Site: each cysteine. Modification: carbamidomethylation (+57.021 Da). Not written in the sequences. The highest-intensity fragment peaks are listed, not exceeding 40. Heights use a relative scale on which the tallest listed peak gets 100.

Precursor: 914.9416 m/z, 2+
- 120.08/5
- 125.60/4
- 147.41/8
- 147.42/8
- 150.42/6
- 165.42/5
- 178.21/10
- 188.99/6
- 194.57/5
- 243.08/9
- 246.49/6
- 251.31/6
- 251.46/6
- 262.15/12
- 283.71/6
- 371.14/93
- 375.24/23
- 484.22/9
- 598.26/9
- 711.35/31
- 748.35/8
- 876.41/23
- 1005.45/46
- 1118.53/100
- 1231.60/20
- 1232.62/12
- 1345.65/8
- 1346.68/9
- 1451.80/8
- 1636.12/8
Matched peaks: 262.15 y2 +SR, 375.24 y3 +L, 748.35 y6 +EED, 876.41 y7 +Q, 1005.45 y8 +E, 1118.53 y9 +L, 1231.60 y10 +I, 1345.65 y11 +N, 243.08 b2 +(pyro)-QM, 371.14 b3 +Q, 484.22 b4 +L, 598.26 b5 +N, 711.35 b6 +I
Best match: (pyro)-QMQLNILEQEEDLSR
Posterior probability: 0.99
Alternative assignments: none in contention
Modifications: cyclisation to pyroglutamate on the N-terminus
Chemical formula: C76H125N21O29S
Calculated mass: 1827.8673 Da
Precursor error: +0.7 ppm
Intensity explained: 77%
Cleavages seen: 10 of 14
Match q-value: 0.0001

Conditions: The study covers Spodoptera frugiperda and Trichoplusia ni. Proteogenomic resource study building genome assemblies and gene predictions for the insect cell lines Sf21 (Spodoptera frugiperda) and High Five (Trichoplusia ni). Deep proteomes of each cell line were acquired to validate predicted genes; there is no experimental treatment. Proteins were cut into peptides with trypsin. Peaks come from MaxQuant's processed lists, in which most multiply charged fragments are given as 1+.